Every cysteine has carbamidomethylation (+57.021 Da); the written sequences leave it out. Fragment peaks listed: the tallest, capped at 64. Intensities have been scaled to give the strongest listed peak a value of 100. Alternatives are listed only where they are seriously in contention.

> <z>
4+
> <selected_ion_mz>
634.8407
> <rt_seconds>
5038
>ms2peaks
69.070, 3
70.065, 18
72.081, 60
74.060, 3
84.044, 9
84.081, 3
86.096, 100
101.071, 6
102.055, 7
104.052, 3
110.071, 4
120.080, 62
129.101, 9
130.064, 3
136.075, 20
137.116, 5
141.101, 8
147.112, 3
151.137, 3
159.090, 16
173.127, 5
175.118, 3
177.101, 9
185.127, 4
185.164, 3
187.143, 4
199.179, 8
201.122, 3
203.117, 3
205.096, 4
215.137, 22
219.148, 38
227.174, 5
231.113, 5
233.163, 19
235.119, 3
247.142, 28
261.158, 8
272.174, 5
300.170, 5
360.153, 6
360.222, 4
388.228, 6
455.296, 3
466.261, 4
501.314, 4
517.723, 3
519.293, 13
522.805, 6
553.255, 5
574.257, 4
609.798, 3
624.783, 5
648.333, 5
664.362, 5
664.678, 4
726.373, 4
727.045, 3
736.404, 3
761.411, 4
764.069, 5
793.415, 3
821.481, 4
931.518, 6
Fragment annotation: 70.065 = imm. P, 72.081 = imm. V, 74.060 = y1(2+), 84.044 = imm. E-H2O, 84.081 = imm. K-NH3, 86.096 = imm. L/I, 102.055 = imm. E, 104.052 = imm. M, 120.080 = imm. F, 129.101 = y1-H2O, 147.112 = y1, 159.090 = imm. W, 199.179 = int. LL-CO, 219.148 = a2, 227.174 = int. LL, 233.163 = int. FL-CO, 247.142 = b2, 261.158 = int. FL, 272.174 = int. LW-CO, 300.170 = int. LW, 360.222 = b3, 455.296 = y4-CH4SO, 466.261 = y8(2+), 519.293 = y4, 522.805 = y9(2+), 648.333 = y5, 726.373 = y19(3+), 761.411 = y6, 764.069 = y20(3+), 931.518 = y8
Putative peptide: VFLWGSFRDNNGVIGLLEPM(ox)KK (probable)
Elemental formula: C117H182N30O31S
Monoisotopic mass: 2535.3308 Da
Error: +1.1 ppm
Share of listed intensity explained: 72%
Order taken from the database: V1-F2, W4-V13, G15-L16, P19-K21

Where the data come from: Source species: Homo sapiens. Conditions of this sample: strain: U2OS; material: cells; method: SILAC labelling, Q Exactive. For digestion, trypsin was used. Tandem mass spectra were obtained by HCD.